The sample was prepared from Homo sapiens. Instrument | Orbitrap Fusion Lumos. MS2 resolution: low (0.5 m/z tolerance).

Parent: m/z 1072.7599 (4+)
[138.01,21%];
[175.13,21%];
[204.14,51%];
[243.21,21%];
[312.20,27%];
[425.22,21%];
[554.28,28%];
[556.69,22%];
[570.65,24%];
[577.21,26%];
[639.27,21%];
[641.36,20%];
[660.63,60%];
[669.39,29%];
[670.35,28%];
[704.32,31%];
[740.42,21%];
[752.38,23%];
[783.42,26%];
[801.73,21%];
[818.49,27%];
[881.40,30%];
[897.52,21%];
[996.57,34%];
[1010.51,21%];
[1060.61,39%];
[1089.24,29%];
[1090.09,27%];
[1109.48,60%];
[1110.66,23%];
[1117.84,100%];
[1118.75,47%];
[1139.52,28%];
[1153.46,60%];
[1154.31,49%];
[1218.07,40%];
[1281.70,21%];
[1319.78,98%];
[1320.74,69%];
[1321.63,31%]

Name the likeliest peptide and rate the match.
KDS(+79.97)LDLEEEAASGASSALEAGGSSGLEDVLPLLQQADELHR
Est. probability: 99%
Next best: none close

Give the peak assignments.
1117.84  y21++
1319.78  y11
1320.74  y11 isotope
1153.46  y22++
660.63  y11++
1109.48  y9
1218.07  y23++
1060.61  y19++
996.57  y8
881.40  b7
669.39  y5
1089.24  y20++
1139.52  b9
554.28  y4
312.20  y2
783.42  b7-H3PO4
570.65  b9++
752.38  b6
1110.66  y9 isotope
556.69  b10-H3PO4++
639.27  b5
425.22  y3
740.42  y6
175.13  y1
1281.70  b11
1010.51  b8
641.36  b11++

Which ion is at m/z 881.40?
The m/z 881.40 peak is b7, meaning the first 7 residues (KDSLDLE), charge 1+.